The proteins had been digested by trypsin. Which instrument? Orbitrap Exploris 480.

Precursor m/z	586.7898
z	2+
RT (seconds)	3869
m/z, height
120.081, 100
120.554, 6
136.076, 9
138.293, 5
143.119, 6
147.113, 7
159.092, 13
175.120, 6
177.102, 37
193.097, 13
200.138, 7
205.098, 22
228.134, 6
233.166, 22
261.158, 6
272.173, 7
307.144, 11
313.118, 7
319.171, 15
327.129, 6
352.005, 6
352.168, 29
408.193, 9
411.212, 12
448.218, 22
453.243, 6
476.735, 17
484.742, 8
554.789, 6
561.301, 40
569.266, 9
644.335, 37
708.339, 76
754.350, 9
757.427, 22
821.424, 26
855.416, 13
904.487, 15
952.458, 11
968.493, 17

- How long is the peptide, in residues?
  10 residues in total.

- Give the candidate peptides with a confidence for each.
  GFFIM[Oxidation]IEGSR
Reliability: high, 99%

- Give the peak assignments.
  F immonium at 120.081; y1 at 175.120; a2 at 177.102; b2 at 205.098; y3 at 319.171; b3 at 352.168; y7^2+ at 411.212; y4 at 448.218; y5 at 561.301; y6-CH4SO at 644.335; y6 at 708.339; y7-CH4SO at 757.427; y7 at 821.424; y8-CH4SO at 904.487; y8 at 968.493

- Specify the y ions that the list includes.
  y1, y3, y4, y5, y6, y7 and y8.

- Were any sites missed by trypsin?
  Zero.